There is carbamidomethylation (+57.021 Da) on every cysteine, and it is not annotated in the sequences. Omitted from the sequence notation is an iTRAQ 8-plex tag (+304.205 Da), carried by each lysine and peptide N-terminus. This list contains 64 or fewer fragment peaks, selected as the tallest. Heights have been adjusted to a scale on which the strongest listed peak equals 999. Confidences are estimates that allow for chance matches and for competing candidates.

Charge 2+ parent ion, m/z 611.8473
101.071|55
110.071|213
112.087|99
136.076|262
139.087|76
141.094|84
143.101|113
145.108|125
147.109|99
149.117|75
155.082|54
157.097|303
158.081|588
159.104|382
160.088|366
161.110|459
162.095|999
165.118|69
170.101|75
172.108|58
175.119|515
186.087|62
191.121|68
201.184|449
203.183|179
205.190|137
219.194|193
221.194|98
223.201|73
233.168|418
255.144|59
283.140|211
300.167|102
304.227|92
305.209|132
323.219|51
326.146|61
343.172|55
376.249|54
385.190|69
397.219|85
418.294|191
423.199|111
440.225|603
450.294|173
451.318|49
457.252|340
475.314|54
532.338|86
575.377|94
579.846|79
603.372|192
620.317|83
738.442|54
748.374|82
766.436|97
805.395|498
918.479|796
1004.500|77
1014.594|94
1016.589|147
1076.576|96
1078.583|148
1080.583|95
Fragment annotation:
175.119 y1+ +R
457.252 y4+ +PGQ
620.317 y5+ +Y
748.374 y7+ +GA
805.395 y8+ +G
418.294 b1+ +L
475.314 b2+ +G
532.338 b3+ +G
603.372 b4+ +A
766.436 b5+ +Y
343.172 y3-NH3+
440.225 y4-NH3+
575.377 a4+
738.442 a5+
186.087 int(GGA)
283.140 int(PGQ)
101.071 immonium Q
112.087 immonium R-NH3
136.076 immonium Y
Matches:
1. LGGAYPGQR (confident)
PTMs: only the fixed ones; Molecular formula: C47[13C]7H87N16[15N]O15; Theoretical neutral mass: 1221.6773 Da; Bonds covered: 6 of 8; Protein match: Uncharacterized protein (PTTT1_LOCUS27665, A0A8J9X7S6); Species: Phaeodactylum tricornutum; Order taken from the database: P6-Q8

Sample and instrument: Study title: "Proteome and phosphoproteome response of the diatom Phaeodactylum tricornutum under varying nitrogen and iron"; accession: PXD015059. The biological source of the sample is Phaeodactylum tricornutum. The sample: material: cells. Protein cleavage by trypsin. The instrument in this experiment was LTQ Orbitrap Velos.